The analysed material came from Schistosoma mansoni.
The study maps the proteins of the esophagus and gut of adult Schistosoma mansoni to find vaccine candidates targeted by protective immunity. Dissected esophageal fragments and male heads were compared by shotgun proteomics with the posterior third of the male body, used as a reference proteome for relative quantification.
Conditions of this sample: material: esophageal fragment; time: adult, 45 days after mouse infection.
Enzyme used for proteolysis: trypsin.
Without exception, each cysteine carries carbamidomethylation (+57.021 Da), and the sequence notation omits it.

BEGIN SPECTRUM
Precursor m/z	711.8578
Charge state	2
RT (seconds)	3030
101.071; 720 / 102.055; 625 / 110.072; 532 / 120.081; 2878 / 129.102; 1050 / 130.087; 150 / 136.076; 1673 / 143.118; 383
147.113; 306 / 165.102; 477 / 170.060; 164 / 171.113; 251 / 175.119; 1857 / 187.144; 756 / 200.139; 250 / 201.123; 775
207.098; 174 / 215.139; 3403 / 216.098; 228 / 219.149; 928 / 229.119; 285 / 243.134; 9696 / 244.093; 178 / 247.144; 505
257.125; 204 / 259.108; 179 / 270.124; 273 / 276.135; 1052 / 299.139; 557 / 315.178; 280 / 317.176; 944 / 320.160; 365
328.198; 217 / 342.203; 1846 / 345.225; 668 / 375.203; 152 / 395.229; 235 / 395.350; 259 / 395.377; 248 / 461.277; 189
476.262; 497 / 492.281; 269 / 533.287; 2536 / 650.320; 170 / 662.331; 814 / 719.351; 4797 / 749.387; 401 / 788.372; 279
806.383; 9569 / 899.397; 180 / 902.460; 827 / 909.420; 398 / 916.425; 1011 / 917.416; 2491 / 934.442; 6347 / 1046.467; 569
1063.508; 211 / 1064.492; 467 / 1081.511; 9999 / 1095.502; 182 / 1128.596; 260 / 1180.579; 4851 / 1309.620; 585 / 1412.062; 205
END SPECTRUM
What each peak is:
175.119 → y(1)
345.225 → y(3)
476.262 → y(4)
533.287 → y(5)
662.331 → y(6)
719.351 → y(7)
806.383 → y(8)
934.442 → y(9)
1081.511 → y(10)
1180.579 → y(11)
1309.620 → y(12)
243.134 → b(2)
342.203 → b(3)
328.198 → y(3)-NH3
788.372 → y(8)-H2O
916.425 → y(9)-H2O
917.416 → y(9)-NH3
1063.508 → y(10)-H2O
1064.492 → y(10)-NH3
215.139 → a(2)
143.118 → internal GI-CO
171.113 → internal GI
201.123 → internal EV-CO
216.098 → internal QS
219.149 → internal VF-CO
229.119 → internal EV
244.093 → internal GEG
247.144 → internal VF
276.135 → internal FQ
375.203 → internal VFQ
101.071 → Imm-Q
102.055 → Imm-E
120.081 → Imm-F
ID: IEVFQSGEGMGIR - almost certain, 99%
Calculated mass: 1421.6973 Da
Mass error: +2.6 ppm
Measured neutral mass: 1421.701 Da